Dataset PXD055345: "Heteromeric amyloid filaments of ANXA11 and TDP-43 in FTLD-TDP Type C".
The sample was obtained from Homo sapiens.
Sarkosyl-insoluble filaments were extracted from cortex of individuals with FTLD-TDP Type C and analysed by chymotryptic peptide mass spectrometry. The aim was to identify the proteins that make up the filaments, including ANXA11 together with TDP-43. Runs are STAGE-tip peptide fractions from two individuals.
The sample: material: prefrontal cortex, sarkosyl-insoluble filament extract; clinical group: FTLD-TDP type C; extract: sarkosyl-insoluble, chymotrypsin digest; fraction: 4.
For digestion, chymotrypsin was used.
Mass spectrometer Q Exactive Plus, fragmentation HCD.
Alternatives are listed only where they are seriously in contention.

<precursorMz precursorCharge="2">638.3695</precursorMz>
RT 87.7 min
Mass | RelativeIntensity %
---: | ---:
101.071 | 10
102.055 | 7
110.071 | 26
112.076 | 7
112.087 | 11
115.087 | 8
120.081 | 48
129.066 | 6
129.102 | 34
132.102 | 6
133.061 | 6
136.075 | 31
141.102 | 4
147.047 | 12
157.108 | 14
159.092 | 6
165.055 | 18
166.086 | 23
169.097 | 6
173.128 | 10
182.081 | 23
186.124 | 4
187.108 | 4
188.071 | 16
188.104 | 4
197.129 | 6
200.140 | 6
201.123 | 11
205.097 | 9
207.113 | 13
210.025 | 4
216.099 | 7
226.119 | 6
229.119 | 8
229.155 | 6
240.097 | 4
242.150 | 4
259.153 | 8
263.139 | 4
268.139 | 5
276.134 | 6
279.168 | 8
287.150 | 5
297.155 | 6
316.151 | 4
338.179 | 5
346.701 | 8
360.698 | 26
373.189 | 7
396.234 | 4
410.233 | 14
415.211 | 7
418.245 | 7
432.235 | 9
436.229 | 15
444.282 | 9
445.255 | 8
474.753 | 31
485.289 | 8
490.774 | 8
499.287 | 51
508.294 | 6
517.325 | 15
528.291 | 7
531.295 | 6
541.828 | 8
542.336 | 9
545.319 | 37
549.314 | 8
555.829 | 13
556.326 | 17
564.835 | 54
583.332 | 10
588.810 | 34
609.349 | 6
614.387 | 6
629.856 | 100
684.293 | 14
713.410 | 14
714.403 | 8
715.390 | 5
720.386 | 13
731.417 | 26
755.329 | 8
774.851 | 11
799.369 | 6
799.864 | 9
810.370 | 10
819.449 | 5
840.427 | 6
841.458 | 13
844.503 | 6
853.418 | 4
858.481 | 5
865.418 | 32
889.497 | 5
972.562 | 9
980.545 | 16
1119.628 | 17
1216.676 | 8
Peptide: RFQIPAQRLF [secure]
Elemental formula: C60H94N18O13
Theoretical neutral mass: 1274.7248 Da
Explained intensity: 38%
Cleavages seen: 8 of 9
Species: Homo sapiens
Observed mass: 1274.724 Da
Stretches of unproven order: P5-A6
Fragment matches:
y1 166.086
y2 279.168
y6 731.417
y7 844.503
y8 972.562
y9 1119.628
b3 432.235
b4 545.319
b6 713.410
b7 841.458
b8^2 499.287
b9^2 555.829
y3-NH3 418.245
b2-NH3 287.150
b3-NH3 415.211
b4-NH3 528.291
b8-NH3 980.545
b8-NH3^2 490.774
a4 517.325
p-NH3^2 629.856
int(PAQ) 297.155
immonium Q 101.071
immonium R-NH3 112.087
immonium F 120.081
b9^2 iso1 556.326